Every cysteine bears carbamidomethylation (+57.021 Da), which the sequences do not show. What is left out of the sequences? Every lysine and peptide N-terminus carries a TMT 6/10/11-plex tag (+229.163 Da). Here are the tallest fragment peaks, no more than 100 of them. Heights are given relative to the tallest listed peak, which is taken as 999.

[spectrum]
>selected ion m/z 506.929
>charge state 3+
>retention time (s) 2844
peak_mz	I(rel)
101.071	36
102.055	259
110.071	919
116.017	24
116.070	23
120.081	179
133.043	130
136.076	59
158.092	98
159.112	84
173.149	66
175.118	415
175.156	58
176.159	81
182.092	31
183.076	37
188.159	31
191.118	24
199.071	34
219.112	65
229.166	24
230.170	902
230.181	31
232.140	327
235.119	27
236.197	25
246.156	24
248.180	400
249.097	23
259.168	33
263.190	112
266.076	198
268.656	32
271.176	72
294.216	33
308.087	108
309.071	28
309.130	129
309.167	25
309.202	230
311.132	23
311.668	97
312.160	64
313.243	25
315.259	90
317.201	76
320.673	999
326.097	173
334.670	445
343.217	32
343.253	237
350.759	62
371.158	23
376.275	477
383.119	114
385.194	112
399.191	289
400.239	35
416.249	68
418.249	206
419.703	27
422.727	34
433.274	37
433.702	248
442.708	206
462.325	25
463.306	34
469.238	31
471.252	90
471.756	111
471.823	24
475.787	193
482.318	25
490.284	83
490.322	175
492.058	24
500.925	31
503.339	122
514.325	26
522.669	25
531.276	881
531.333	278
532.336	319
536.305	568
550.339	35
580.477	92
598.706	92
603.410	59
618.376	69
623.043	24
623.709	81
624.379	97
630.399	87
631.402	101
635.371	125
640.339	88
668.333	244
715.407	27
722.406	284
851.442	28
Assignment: WDHESVCK
P(correct): 0.99
PTMs: only the fixed ones; Theoretical neutral mass: 1517.7702 Da; Matched intensity: 44%; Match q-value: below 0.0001; Protein's organism: Mus musculus; Precursor neutral mass: 1517.765 Da; Stretches of unproven order: none
Assigned peaks:
376.275	y1
536.305	y2
268.656	y2^2
635.371	y3
722.406	y4
851.442	y5
416.249	b1
531.276	b2
668.333	b3
334.670	b3^2
399.191	b4^2
442.708	b5^2
433.702	b5-H2O^2
640.339	a3
500.925	precursor-H2O^3
102.055	imm. E
110.071	imm. H
133.043	imm. C(cam)
230.170	tag ion

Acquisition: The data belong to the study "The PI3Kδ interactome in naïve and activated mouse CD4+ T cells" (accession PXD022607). This sample is of Mus musculus origin. Experimental condition: material: CD4+ T cell blasts; extract: streptavidin affinity purification; mixed: p110δ-AviTag vs control pull-down, unstimulated vs TCR-stimulated. The proteins had been digested by trypsin. Fragmentation: HCD; instrument: Q Exactive Plus.